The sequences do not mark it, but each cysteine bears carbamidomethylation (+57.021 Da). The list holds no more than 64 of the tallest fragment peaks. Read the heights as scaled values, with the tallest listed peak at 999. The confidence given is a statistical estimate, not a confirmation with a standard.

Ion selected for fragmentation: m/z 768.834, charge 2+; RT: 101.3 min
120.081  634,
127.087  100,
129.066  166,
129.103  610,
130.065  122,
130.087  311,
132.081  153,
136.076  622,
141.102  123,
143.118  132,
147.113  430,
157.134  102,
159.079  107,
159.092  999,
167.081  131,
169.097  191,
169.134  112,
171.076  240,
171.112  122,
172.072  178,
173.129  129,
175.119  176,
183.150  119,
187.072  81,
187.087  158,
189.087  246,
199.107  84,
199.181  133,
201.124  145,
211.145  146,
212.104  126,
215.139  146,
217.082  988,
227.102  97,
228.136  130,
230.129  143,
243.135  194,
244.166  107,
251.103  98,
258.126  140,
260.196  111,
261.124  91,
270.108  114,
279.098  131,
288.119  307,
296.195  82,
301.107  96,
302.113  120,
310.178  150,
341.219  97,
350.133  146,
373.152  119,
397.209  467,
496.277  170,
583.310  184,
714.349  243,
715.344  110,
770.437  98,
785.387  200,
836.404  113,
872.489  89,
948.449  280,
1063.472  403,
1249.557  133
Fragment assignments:
147.113 y1 +K
310.178 y2 +Y
397.209 y3 +S
496.277 y4 +V
583.310 y5 +S
714.349 y6 +M
785.387 y7 +A
948.449 y8 +Y
1063.472 y9 +D
1249.557 y10 +W
217.082 b2 +TD
288.119 b3 +A
129.103 y1-18
130.087 y1-17
270.108 b3-18
189.087 a2
159.079 int. DA-28
187.072 int. DA
230.129 int. AW-28
251.103 int. SY
258.126 int. AW
279.098 int. DY
302.113 int. WD
350.133 int. DYA
373.152 int. DAW
136.076 imm Y
159.092 imm W
Rank 1: TDAWDYAMSVSYK
Posterior probability: 99%
PTMs: none
Theoretical neutral mass: 1535.6602 Da
Intensity explained: 60%
Bond coverage: 11 of 12
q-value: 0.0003
Precursor neutral mass: 1535.653 Da
Stretches of unproven order: T1-D2

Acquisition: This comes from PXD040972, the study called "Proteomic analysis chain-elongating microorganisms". Proteins were cut into peptides with trypsin. Fragment spectra were generated by HCD and measured on Q Exactive.